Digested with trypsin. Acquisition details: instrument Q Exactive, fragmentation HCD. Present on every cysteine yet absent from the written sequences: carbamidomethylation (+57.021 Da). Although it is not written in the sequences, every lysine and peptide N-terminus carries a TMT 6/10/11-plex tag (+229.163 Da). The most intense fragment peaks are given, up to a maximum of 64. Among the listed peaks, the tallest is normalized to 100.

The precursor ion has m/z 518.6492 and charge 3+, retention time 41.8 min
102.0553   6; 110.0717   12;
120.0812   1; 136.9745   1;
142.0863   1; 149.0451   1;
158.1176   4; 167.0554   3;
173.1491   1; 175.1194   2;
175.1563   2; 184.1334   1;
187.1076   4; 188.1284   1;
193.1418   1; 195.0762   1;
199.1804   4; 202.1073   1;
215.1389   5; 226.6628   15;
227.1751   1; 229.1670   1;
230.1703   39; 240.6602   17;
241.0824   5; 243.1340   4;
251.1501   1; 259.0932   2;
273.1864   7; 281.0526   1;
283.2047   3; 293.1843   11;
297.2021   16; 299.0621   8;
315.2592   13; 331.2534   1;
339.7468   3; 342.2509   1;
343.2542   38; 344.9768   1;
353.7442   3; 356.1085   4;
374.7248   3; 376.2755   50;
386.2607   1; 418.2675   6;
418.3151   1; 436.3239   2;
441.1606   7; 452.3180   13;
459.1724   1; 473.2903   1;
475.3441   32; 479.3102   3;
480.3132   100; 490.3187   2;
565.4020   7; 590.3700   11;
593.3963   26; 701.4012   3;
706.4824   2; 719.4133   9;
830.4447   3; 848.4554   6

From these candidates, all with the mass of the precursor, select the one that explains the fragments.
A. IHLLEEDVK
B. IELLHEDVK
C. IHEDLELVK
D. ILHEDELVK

A, peptide IHLLEEDVK. Compare the matched b and y ions: 13 for A, 6 for B, 6 for C and 5 for D.

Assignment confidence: confident, 99%
Peak annotations:
376.2755	y1
475.3441	y2
590.3700	y3
719.4133	y4
848.4554	y5
343.2542	b1
480.3132	b2
240.6602	b2(2+)
593.3963	b3
297.2021	b3(2+)
706.4824	b4
353.7442	b4(2+)
418.2675	b5(2+)
701.4012	y4-H2O
830.4447	y5-H2O
315.2592	a1
452.3180	a2
565.4020	a3
199.1804	internal LL-CO
215.1389	internal LE-CO
227.1751	internal LL
241.0824	internal EE-H2O
243.1340	internal LE
251.1501	internal HL
259.0932	internal EE
102.0553	immonium E
110.0717	immonium H
230.1703	whole tag